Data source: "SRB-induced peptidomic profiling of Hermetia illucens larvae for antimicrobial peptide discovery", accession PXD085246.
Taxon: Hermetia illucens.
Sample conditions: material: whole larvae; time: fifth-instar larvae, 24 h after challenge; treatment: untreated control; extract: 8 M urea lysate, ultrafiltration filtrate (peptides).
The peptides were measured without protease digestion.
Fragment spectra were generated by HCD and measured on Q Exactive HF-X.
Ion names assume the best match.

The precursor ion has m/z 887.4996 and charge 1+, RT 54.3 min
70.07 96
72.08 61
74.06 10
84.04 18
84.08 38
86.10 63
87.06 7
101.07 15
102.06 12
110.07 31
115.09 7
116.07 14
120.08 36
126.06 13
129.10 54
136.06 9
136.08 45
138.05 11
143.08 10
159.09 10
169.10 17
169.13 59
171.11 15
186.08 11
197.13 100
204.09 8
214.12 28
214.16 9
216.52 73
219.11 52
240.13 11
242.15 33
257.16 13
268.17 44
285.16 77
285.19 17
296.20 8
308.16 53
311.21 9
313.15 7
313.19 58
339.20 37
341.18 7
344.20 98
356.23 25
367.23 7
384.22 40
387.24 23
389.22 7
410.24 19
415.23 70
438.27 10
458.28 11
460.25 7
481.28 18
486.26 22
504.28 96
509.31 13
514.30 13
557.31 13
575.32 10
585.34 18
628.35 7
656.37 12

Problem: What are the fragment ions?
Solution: y3 = 308.16, y5 = 504.28, y6 = 575.32, b2 = 171.11, b3 = 242.15, b4 = 313.19, b5 = 384.22, b6 = 481.28, y2-H2O = 143.08, y4-H2O = 389.22, a3 = 214.16, a4 = 285.19, a5 = 356.23, internal AAA = 214.12, internal AAP = 240.13, internal APV = 268.17, internal AAAA = 285.16, internal AAPV = 339.20, internal PVF = 344.20, internal APVF = 415.23, imm P = 70.07, imm V = 72.08, imm F = 120.08

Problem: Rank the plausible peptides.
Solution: VAAAAPVFAA
Certainty: 99%
Other candidates: nothing close

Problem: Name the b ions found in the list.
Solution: b2, b3, b4, b5 and b6.

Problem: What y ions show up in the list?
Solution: y3, y5 and y6.